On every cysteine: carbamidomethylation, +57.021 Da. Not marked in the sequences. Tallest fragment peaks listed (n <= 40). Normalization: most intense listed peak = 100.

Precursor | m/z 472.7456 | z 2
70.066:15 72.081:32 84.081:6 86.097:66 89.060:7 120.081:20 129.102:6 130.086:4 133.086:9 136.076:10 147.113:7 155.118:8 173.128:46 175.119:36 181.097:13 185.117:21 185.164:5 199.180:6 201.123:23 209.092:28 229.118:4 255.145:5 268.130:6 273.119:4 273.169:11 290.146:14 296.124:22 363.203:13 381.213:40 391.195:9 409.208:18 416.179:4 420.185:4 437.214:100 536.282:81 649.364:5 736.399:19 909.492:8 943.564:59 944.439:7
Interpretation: [Gln->pyro-Glu]-QPSLVFDR (0.99)
Molecular formula: C43H65N11O13; Monoisotopic mass: 943.4763 Da; Precursor mass error: +0.3 ppm; Matched intensity: 75%; Bond coverage: 6 of 7; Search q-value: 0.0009; Order not shown by the fragments: Q1-P2
Ions assigned: imm P = 70.066, imm V = 72.081, imm L/I = 86.097, imm F = 120.081, int(SL-CO) = 173.128, y1 = 175.119, a2 = 181.097, int(SL) = 201.123, b2 = 209.092, a3 = 268.130, y2-NH3 = 273.119, y2 = 290.146, b3 = 296.124, a4 = 381.213, b4-H2O = 391.195, b4 = 409.208, y3-NH3 = 420.185, y3 = 437.214, y4 = 536.282, y5 = 649.364, y6 = 736.399

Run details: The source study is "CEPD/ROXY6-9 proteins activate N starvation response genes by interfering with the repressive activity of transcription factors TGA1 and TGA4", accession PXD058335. Organism(s): Arabidopsis thaliana. Roots labeled with 150 µM biotin for 1 h; streptavidin bead enrichment of biotinylated proteins, SDS-PAGE in-gel trypsin digest, C18 StageTip cleanup; nanoLC-MS/MS on Q Exactive HF, DDA top10 HCD. Experimental condition: strain: Col-0; material: root; treatment: biotin 150 µM, 1 h; extract: streptavidin pull-down of biotinylated proteins. Enzymatic digestion was performed using trypsin. Source instrument: Q Exactive HF. The software merged each recognised isotope cluster into one peak at charge 1.